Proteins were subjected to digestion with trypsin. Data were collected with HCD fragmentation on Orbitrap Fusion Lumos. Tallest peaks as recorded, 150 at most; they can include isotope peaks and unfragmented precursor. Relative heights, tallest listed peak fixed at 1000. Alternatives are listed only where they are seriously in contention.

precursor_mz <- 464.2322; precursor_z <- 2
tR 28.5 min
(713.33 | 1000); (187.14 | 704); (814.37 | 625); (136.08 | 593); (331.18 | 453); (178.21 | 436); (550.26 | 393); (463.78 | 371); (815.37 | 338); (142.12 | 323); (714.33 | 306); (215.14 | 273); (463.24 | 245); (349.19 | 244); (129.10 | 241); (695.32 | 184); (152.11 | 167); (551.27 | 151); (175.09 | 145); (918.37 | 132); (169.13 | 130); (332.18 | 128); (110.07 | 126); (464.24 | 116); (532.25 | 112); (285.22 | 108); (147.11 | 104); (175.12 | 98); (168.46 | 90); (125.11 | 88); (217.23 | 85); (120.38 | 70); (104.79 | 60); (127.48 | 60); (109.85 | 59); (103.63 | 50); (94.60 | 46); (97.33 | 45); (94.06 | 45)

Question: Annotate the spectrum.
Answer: {"147.11": "y1 +K", "349.19": "y2 +W(ox)", "550.26": "y4 +SN", "713.33": "y5 +Y", "814.37": "y6 +T", "215.14": "b2 +LT", "129.10": "y1-18", "331.18": "y2-18", "532.25": "y4-18", "695.32": "y5-18", "187.14": "a2", "136.08": "imm. Y", "332.18": "y2-18 isotope", "551.27": "y4 isotope", "714.33": "y5 isotope", "815.37": "y6 isotope"}

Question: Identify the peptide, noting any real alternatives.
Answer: {"LTYSNW(ox)K": 0.90}

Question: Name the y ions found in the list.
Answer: y1, y2, y4, y5 and y6.

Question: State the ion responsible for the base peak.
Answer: m/z 713.33, ion y5, the last 5 residues (YSNWK), charge 1+.